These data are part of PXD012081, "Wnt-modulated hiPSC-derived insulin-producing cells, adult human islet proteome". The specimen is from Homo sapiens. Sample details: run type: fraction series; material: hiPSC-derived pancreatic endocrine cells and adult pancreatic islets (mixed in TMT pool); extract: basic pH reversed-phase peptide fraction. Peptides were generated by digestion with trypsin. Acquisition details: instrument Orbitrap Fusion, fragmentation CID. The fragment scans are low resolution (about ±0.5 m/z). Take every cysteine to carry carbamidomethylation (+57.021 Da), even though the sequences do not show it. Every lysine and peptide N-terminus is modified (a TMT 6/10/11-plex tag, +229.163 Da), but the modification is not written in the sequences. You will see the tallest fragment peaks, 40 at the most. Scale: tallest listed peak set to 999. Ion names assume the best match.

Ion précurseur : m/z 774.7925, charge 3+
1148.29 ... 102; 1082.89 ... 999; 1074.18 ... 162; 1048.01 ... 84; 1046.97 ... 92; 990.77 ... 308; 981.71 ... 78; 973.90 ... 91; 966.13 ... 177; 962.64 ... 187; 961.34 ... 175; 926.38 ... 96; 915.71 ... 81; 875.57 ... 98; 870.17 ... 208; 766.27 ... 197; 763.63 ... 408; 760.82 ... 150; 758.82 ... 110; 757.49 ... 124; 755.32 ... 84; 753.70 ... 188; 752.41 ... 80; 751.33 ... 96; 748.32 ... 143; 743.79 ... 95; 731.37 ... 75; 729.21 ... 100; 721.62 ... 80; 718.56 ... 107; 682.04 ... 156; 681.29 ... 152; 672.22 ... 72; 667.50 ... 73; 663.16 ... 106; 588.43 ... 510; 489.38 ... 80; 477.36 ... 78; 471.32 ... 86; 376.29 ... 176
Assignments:
376.29  y1 or y4^2+
471.32  b2 or y2-H2O
489.38  y2
588.43  y3
672.22  b10-H2O^2+
681.29  b10^2+
751.33  y4
755.32  b5
870.17  y13^2+
926.38  y14^2+
961.34  y6
973.90  b15^2+
981.71  y15-H2O^2+
990.77  y15^2+
1148.29  b8
First choice: IQIGNTYEGRPIYVLK (prob. 0.99)
Mods: only the fixed ones
Molecular formula: C102[13C]8H178N24[15N]2O28
Precursor error: +1.9 ppm
Matched intensity: 36%
Cleavages seen: 10 of 15
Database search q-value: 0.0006
Taxon: Homo sapiens